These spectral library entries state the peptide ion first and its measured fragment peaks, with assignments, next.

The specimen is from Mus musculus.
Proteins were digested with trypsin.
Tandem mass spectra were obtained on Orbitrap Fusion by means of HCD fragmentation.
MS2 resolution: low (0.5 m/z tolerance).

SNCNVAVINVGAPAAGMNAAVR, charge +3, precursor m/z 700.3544
129.17 245
136.15 357
141.14 138
169.12 231
175.16 175 y1
199.25 194
201.16 139
214.20 96
228.18 140
240.14 151
244.20 101
252.12 233
327.24 75 y3-H2O
342.27 90
347.20 79
356.27 80
359.32 75
365.26 84
412.32 90
419.20 88 b4
432.21 106
473.26 87
479.46 843 y10++
480.52 105
518.26 164 b5
530.31 108 y5
531.48 102
536.45 89 b11++
572.24 125 b6-NH3 or b12++
589.33 127 b6
661.49 135 y6
671.34 137 b7-NH3
672.42 121
688.35 187 b7
689.54 129
691.53 140 b15++
718.43 423 y7
719.43 140 y7 isotope
789.51 446 y8
790.47 150 y8 isotope
836.45 182
860.51 258 y9
861.55 137 y9 isotope
864.60 128
893.68 127
898.53 109
915.59 159 b9
936.95 298
937.63 331
942.55 124
957.59 999 y10
958.56 535 y10 isotope
1028.57 82 y11
1029.67 85
1034.63 157
1035.60 119
1085.55 279 y12
1086.57 176 y12 isotope
1147.66 149
1148.68 107
1149.79 62
1261.78 68
1262.79 71
1263.74 50
P(correct): 0.99

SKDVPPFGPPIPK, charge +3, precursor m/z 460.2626
120.22 196 imm. F
129.13 437 y1-H2O
136.12 160
147.13 181 y1
155.08 153
199.22 207 b2-NH3
244.21 999 y2
245.16 484
246.19 363
250.27 313
252.18 335
264.24 390 b5++
308.29 204
312.88 434 b6++
337.45 578
365.27 227
371.25 187
399.27 127
403.51 262
428.03 421
430.27 818 b4
431.26 202 b4 isotope
454.31 249 y4
512.33 152
525.29 129 y10++
527.28 736 b5
528.32 275 b5 isotope
551.38 496 y5
552.37 219 y5 isotope
608.42 663 y6
609.40 368
610.43 109
624.31 72 b6
680.39 66
694.32 208
706.42 77
729.37 117
732.42 150
751.43 87
755.47 443 y7
756.48 224 y7 isotope
803.47 69
808.41 46
828.43 94 b8
829.42 54 b8 isotope
852.46 251 y8
853.48 158 y8 isotope
949.51 10 y9
950.53 11
965.46 14
983.55 18
1030.53 13
P(correct): 0.99

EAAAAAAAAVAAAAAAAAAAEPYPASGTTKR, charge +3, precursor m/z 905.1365
129.16 226
143.05 318
173.09 175 a2
175.13 242 y1
201.08 333 b2
214.15 456
244.18 179 a3
254.09 208 b3-H2O
272.11 475 b3
285.18 486 y2-H2O
313.23 226
325.16 347 b4-H2O or y6++
343.18 382 b4
356.17 471
369.19 207
396.24 373 b5-H2O
414.27 379 b5
427.22 488
455.22 317
467.28 270 b6-H2O
485.27 355 b6
498.36 400
526.32 310
556.28 327 b7
569.30 323
597.35 440
627.31 221 b8
628.35 222
640.39 262
668.38 459
669.48 200
739.41 489
740.45 187
808.51 239
810.51 286
817.49 252 y8
818.36 258
881.57 296
888.80 220
923.73 347 y20++
958.87 240 y21++
959.65 490
1008.83 453 y22++
1044.83 840
1077.57 999 y10
1078.59 688 y10 isotope
1079.83 920 y24++
1080.72 538
1114.89 227 y25++
1115.73 828
1116.57 245
1150.93 799 y26++
1151.82 525
1186.83 601
1206.61 404 y11
1207.66 281 y11 isotope
1221.81 270 y28++
1257.75 185
1277.66 360 y12
1278.65 347 y12 isotope
1348.71 353 y13
1349.68 271 y13 isotope
1419.68 227 y14
1420.70 202 y14 isotope
P(correct): 0.99